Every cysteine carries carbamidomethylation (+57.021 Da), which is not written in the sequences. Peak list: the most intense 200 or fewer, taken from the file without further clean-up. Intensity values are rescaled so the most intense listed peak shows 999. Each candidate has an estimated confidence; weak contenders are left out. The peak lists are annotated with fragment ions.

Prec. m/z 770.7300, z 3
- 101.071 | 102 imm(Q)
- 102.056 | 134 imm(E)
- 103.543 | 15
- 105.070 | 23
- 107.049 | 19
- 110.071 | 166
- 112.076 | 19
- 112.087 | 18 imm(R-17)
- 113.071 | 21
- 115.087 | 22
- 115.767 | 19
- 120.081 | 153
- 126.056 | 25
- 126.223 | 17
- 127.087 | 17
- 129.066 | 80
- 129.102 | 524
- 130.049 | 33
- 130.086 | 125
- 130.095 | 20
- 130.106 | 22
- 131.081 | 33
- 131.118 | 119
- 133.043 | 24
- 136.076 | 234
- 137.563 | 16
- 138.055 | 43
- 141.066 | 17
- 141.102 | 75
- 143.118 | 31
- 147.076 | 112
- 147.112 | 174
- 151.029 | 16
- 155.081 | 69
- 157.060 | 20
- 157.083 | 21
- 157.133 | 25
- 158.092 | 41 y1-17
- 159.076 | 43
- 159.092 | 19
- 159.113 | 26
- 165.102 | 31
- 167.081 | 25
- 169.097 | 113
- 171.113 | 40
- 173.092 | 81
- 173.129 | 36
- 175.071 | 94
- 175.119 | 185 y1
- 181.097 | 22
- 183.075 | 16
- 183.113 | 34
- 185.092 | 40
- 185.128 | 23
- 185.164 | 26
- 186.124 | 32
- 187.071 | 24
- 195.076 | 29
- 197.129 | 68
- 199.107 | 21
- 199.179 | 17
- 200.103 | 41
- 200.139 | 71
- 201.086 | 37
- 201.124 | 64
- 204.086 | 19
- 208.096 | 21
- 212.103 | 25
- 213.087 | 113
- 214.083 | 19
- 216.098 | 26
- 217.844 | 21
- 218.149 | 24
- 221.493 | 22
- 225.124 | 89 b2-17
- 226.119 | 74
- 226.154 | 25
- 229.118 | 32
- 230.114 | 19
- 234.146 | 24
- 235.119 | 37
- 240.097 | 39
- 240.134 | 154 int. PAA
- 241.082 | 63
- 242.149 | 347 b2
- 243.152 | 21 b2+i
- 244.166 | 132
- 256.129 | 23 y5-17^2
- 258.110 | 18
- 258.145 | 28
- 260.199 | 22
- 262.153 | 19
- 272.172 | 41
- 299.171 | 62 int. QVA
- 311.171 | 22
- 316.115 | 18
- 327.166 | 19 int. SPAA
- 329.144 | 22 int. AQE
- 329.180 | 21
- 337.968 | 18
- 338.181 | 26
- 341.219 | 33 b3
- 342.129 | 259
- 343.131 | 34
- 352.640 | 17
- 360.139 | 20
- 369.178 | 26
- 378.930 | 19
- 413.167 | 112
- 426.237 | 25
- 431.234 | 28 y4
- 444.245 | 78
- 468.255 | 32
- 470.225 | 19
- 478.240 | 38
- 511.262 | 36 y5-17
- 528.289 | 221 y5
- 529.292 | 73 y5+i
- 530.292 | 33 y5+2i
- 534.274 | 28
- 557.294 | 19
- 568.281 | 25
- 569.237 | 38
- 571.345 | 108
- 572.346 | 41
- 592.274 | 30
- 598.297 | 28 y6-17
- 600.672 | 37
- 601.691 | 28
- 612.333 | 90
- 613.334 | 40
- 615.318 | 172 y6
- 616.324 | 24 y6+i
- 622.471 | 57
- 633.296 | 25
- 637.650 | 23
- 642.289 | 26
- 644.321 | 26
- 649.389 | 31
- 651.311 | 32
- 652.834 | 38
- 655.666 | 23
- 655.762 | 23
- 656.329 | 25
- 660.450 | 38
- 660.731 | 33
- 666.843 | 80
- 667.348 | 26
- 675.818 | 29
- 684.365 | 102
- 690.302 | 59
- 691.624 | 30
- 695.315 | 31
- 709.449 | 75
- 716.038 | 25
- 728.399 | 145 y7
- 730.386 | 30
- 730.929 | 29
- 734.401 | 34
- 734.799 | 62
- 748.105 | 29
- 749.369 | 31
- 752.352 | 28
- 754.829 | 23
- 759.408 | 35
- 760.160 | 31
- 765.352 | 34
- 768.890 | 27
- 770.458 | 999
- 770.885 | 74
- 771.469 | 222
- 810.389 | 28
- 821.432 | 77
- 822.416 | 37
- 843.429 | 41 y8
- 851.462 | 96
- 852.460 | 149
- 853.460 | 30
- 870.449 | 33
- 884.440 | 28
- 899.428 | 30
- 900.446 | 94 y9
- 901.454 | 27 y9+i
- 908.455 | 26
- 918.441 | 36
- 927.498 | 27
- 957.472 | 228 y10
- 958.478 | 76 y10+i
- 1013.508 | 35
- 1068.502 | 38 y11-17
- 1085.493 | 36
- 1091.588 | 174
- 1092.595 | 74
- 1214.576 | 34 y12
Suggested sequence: IQVAQEKQ(deam)VAEQGGDLSPAANR
Probability correct: 0.35
Alternatives: IQVAQ(deam)EKQVAEQGGDLSPAANR (prob. 0.30); IQVAQEKQVAEQGGDLSPAANR picked at isotope +1 (prob. 0.25)
From protein: Serine/threonine-protein kinase 10 (STK10, O94804)
Organism: Homo sapiens
Observed mass: 2309.168 Da

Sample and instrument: Sample: Homo sapiens. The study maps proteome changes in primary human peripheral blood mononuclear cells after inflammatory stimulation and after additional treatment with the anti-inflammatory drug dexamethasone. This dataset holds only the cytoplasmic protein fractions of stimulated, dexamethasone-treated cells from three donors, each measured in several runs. Conditions of this sample: material: peripheral blood mononuclear cells; treatment: inflammatory stimulation plus dexamethasone; extract: cytoplasmic proteins. Digested with trypsin. Fragmentation: HCD.